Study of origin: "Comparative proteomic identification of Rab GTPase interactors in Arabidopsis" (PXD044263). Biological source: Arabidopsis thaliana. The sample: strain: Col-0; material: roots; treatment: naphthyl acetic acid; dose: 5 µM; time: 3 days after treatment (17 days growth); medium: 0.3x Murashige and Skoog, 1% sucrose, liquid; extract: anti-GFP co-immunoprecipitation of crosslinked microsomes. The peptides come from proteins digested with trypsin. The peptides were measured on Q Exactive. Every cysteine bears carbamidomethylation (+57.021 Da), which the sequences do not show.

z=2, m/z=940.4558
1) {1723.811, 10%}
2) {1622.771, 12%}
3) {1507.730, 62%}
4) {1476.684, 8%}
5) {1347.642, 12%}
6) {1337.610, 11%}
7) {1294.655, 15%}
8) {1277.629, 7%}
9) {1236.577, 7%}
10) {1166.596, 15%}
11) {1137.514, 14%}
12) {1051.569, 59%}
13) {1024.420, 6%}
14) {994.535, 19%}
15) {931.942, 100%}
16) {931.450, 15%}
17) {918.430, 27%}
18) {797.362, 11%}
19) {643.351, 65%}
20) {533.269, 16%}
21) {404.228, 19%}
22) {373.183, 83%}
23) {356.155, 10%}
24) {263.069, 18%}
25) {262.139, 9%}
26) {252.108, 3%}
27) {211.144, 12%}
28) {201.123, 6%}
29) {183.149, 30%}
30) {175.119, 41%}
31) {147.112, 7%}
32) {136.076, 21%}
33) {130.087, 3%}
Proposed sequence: RTDGLTVLCMAEETAGR
Confidence: confident
Mods: only the fixed ones | Formula: C75H130N24O28S2 | Calculated mass: 1878.8928 Da | Precursor mass error: +2.3 ppm | Cleavages seen: 10 of 16 | Order not fixed by the main ion series: G4-L5, C9-E12, T14-G16
Ions assigned: 175.119 is y1, 404.228 is y4, 533.269 is y5, 1024.420 is y9, 1137.514 is y10, 1236.577 is y11, 1337.610 is y12, 1507.730 is y14, 1622.771 is y15, 1723.811 is y16, 373.183 is b3, 1347.642 is b12, 1476.684 is b13, 356.155 is b3-NH3, 931.450 is precursor-H2O^2, 931.942 is precursor-NH3^2, 201.123 is internal-TV